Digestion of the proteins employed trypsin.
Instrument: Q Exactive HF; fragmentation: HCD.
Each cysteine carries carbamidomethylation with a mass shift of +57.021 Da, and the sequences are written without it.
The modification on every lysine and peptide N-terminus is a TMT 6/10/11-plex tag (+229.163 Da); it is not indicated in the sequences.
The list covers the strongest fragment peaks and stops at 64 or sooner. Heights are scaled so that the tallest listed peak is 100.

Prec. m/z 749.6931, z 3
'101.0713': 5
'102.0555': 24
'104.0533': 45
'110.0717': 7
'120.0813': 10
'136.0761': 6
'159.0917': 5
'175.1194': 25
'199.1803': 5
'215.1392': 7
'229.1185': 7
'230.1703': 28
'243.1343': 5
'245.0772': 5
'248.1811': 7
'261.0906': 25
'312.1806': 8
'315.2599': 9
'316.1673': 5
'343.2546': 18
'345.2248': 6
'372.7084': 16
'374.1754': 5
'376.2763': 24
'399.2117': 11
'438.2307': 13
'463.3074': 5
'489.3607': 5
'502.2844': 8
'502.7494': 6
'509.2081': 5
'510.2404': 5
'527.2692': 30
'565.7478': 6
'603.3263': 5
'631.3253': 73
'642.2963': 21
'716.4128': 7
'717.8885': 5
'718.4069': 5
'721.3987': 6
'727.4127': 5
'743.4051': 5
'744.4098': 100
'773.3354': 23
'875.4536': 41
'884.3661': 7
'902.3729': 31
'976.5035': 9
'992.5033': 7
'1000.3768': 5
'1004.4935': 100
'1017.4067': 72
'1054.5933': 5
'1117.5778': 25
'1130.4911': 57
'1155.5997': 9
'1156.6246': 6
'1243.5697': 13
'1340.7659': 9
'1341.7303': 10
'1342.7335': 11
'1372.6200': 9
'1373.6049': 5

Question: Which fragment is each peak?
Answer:
y1+ +R: 175.1194
y2+ +H: 312.1806
y3+ +S: 399.2117
y4+ +Q: 527.2692
y5+ +D: 642.2963
y6+ +M: 773.3354
y7+ +E: 902.3729
y8+ +D: 1017.4067
y8++: 509.2081
y9+ +L: 1130.4911
y9++: 565.7478
y10+ +I: 1243.5697
y11+ +E: 1372.6200
b3+ +TGN: 502.2844
b4+ +E: 631.3253
b5+ +L: 744.4098
b6+ +M: 875.4536
b7+ +E: 1004.4935
b8+ +I: 1117.5778
y4-NH3+: 510.2404
y7-H2O+: 884.3661
y8-NH3+: 1000.3768
a4+: 603.3263
a5+: 716.4128
a7+: 976.5035
int(EL-CO): 215.1392
int(LD): 229.1185
int(EL): 243.1343
int(DE): 245.0772
int(ME): 261.0906
int(ELM): 374.1754
imm. Q: 101.0713
imm. E: 102.0555
imm. M: 104.0533
imm. H: 110.0717
whole tag: 230.1703

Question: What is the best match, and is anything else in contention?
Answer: TGNELMEILDEMDQSHR
Assignment confidence: confident, 99%